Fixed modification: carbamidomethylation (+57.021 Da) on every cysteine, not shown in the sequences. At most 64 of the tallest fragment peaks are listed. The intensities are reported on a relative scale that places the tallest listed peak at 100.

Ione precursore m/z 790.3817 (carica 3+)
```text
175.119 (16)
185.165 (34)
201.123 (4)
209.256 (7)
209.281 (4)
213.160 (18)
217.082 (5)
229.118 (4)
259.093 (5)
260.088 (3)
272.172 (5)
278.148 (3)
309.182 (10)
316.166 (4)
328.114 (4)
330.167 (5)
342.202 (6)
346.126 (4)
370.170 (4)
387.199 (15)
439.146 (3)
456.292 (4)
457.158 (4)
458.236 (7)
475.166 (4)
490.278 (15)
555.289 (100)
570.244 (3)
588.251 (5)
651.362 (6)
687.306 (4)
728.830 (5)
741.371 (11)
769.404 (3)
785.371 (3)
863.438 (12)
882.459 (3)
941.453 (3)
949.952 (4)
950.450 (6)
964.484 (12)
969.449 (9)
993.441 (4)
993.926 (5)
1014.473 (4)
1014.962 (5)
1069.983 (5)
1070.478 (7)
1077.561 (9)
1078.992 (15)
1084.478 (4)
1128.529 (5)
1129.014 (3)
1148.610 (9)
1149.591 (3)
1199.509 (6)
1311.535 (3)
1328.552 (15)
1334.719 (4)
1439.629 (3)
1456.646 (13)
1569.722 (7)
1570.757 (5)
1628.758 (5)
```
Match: IVEESEIIKEDDNNWPAPDR, 99%
Mods: none
Chemical formula: C102H157N27O38
Calculated monoisotopic mass: 2368.1183 Da
Precursor error: +2.1 ppm
Matched intensity: 70%
Bond coverage: 15 of 19
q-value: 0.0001
Source protein: Putative mago nashi family protein 2 (TGGT1_267420, S7VW14)
Organism: Toxoplasma gondii
Order taken from the database: S5-I7, P18-D19
Assigned peaks: [(175.119, "y1"), (387.199, "y3"), (458.236, "y4"), (555.289, "y5"), (278.148, "y5^2"), (741.371, "y6"), (969.449, "y8"), (1084.478, "y9"), (1199.509, "y10"), (1328.552, "y11"), (1456.646, "y12"), (728.830, "y12^2"), (1569.722, "y13"), (785.371, "y13^2"), (949.952, "y16^2"), (1014.473, "y17^2"), (1078.992, "y18^2"), (1128.529, "y19^2"), (213.160, "b2"), (342.202, "b3"), (1628.758, "b14"), (370.170, "y3-NH3"), (1311.535, "y11-NH3"), (1439.629, "y12-NH3"), (1069.983, "y18-H2O^2"), (1070.478, "y18-NH3^2"), (185.165, "a2"), (201.123, "int VE-CO"), (217.082, "int ES"), (229.118, "int VE"), (259.093, "int EE"), (328.114, "int EES-H2O"), (330.167, "int SEI"), (346.126, "int EES"), (475.166, "int EESE"), (950.450, "y16^2 13C")]

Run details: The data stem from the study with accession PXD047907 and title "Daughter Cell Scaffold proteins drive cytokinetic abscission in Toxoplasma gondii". The sample derives from Toxoplasma gondii GT1. Conditions of this sample: material: tachyzoites. Proteolysis: trypsin. Instrument used: Q Exactive.